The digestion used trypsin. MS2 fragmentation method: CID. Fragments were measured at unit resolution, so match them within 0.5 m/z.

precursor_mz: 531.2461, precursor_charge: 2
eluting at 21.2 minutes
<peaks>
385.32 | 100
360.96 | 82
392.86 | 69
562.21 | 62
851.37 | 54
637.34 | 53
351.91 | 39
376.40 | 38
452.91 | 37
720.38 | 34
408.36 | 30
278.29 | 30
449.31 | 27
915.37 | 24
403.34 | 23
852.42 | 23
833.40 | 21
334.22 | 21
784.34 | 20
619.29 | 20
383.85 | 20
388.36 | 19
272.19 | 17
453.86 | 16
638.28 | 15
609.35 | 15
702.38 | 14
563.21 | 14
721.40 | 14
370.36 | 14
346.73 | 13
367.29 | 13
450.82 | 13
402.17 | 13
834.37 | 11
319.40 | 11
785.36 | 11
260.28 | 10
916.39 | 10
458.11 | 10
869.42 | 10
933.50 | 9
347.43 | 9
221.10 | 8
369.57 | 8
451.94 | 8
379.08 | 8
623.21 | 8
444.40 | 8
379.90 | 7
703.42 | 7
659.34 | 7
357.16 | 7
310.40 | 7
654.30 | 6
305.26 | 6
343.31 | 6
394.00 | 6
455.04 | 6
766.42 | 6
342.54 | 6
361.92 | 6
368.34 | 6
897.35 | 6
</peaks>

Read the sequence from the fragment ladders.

The precursor ion (m/z 531.2461, charge 2+) has a neutral mass of 1060.478 Da.

Starting from water plus a proton (19.018), the y series reads from the C-terminus:
y2 278.29: +259.27 = tentatively C(+57.02) + V, or K/Q + M, order unknown
y4 562.21: +283.92 = tentatively F + H, or H + M(+15.99), or K/Q + R, order unknown
y6 833.40: +271.19 = tentatively D + R, order unknown
From: last y ion; to: whole peptide (MH+); difference: 228.08 = tentatively D + L/I, or E + V, or M + P, or N + N, order unknown

Take a proton (1.007) as the start and read the b series from the N-terminus:
b? 385.32: +384.31 = unidentified residues
b? 637.34: +252.02 = tentatively D + H, order unknown
b? 784.34: +147.00 = tentatively F, or M(+15.99)
b? 915.37: +131.03 = M
Going from the last b ion to the whole peptide (MH+ minus water): 128.10 = K/Q

Across the two ladders, b 385.32 to the complement of y 833.40: 156.23 = R
Across the two ladders, b 385.32 to the complement of y 562.21: 114.96 = D
Across the two ladders, b 637.34 to the complement of y 562.21: 137.06 = H

What the steps support is [228.08]RDH[147.00]M(K/Q); they leave the rest open.

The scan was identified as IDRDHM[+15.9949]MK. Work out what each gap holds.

Gap 228.08 -> ID (228.111)
Gap 147.00 -> M[+15.9949] (147.035)
The peptide's calculated mass is 1060.479 Da.

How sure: 0.98
Fragment assignments: b3 (385.32); b6++ (392.86); y4 (562.21); b5 (637.34); y2 (278.29); b7 (915.37); y6 (833.40); b6 (784.34); b5-H2O (619.29); b5 13C (638.28); a5 (609.35); y4 13C (563.21); b3-H2O (367.29); y6 13C (834.37); b6 13C (785.36); b7 13C (916.39); y5-H2O (659.34); a3 (357.16); b6-H2O (766.42); b7-H2O (897.35)